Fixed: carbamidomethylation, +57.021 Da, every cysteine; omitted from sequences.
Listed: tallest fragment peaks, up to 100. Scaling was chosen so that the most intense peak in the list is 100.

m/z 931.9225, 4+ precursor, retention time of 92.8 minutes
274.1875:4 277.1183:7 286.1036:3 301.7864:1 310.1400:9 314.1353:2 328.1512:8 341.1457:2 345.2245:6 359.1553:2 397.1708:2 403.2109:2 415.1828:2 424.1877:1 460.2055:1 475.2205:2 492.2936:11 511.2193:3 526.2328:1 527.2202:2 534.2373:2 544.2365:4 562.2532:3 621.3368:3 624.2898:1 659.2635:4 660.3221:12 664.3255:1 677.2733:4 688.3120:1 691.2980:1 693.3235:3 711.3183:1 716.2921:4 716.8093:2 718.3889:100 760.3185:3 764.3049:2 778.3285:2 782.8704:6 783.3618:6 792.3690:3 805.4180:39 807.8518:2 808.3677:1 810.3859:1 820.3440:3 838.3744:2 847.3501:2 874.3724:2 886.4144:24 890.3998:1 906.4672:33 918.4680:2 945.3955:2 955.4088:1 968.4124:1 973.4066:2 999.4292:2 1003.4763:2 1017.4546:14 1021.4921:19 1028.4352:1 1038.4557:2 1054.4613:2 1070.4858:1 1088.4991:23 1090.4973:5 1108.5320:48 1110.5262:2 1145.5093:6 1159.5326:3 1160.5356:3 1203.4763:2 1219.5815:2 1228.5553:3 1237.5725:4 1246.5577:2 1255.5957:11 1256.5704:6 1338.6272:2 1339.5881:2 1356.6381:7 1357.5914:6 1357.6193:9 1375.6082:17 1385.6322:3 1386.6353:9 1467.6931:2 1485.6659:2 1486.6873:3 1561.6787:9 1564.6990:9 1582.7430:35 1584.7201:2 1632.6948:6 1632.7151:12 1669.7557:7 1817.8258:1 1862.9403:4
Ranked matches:
#1 SLTKDDPEMAGTEWAFEFSPETFSDTSPEFAVR: 0.99
Matched intensity: 81% | Backbone bonds with an ion: 24 of 32 | Protein match: 2-isopropylmalate synthase (SMACR_05453, A0A8S8ZLV2) | Residues: 163-195 | Protein's organism: Sordaria macrospora | Neutral mass: 3723.661 Da | Residues the ladder does not order: S1-D6, P7-E8, E17-F18, V32-R33
Peaks accounted for: 274.1875 y2, 277.1183 internal FE, 310.1400 internal PET-H2O, 314.1353 internal SPE, 328.1512 internal PET, 345.2245 y3, 359.1553 internal KDD, 403.2109 y7²⁺, 415.1828 internal SPET, 424.1877 internal FEF, 460.2055 internal TKDD, 475.2205 internal PETF, 492.2936 y4, 511.2193 internal FEFS, 534.2373 internal EWAF, 562.2532 internal PETFS, 621.3368 y5, 660.3221 b6, 677.2733 internal PETFSD, 688.3120 b13²⁺, 718.3889 y6, 782.8704 y14-H2O²⁺, 783.3618 y14-NH3²⁺, 805.4180 y7, 807.8518 b15-H2O²⁺, 886.4144 b8, 890.3998 b16²⁺, 906.4672 y8, 999.4292 b9-H2O, 1003.4763 y9-H2O, 1017.4546 b9, 1021.4921 y9, 1028.4352 b18²⁺, 1038.4557 y18-NH3²⁺, 1070.4858 b10-H2O, 1088.4991 b10, 1090.4973 y10-H2O, 1108.5320 y10, 1145.5093 b11, 1228.5553 b12-H2O, 1237.5725 y11-H2O, 1246.5577 b12, 1255.5957 y11, 1338.6272 y12-H2O, 1356.6381 y12, 1357.5914 b13-H2O, 1375.6082 b13, 1467.6931 y13-H2O, 1485.6659 y13, 1561.6787 b14, 1582.7430 y14, 1632.7151 b15, 1669.7557 y15

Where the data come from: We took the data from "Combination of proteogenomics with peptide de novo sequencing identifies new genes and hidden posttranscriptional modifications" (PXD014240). Sample origin: Sordaria macrospora. Experimental condition: strain: R19027 (wild type); genotype: wild type; genome: PRJNA391581; material: mycelium; time: 7 days; medium: BMM liquid medium; method: trypsin digestion, pH 8. Proteins were subjected to digestion with trypsin.